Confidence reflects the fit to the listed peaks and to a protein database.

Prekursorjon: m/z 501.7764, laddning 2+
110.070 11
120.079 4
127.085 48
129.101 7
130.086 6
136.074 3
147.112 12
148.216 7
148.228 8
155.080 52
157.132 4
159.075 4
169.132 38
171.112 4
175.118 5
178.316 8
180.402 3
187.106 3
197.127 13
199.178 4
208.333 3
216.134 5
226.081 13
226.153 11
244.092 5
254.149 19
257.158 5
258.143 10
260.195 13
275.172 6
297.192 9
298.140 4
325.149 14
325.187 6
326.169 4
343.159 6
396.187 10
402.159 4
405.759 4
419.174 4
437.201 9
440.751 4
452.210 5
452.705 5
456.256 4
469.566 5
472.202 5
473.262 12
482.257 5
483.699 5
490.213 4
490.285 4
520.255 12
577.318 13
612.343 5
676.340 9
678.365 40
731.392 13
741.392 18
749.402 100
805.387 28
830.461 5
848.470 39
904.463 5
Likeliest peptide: GPVATSTEIK
Estimated confidence: very high, 99%
Modified residues: none; Molecular formula: C43H75N11O16; Matched intensity: 62%; Bonds covered: 8 of 9; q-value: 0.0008; Source protein: Armadillo-type fold (FGENESH: predicted gene_17.100, A0A0K3CVP4); Order not shown by the fragments: T7-E8
Peak assignments:
* 127.085 = a2
* 129.101 = y1-H2O
* 130.086 = y1-NH3
* 147.112 = y1
* 155.080 = b2
* 169.132 = internal PV-CO
* 171.112 = internal VA
* 197.127 = internal PV
* 226.153 = a3
* 254.149 = b3
* 260.195 = y2
* 297.192 = a4
* 325.187 = b4
* 419.174 = internal TSTE
* 473.262 = y9++
* 490.285 = y4
* 577.318 = y5
* 678.365 = y6
* 731.392 = y7-H2O
* 749.402 = y7
* 830.461 = y8-H2O
* 848.470 = y8

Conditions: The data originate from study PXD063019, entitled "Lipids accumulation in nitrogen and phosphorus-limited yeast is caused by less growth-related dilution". Species in the dataset: Yarrowia lipolytica and Rhodotorula toruloides. Experimental condition: strain: IFO0880; material: cells; method: label-free data-dependent acquisition, Orbitrap Fusion Lumos. Enzyme: trypsin. Peptide fragmentation: HCD.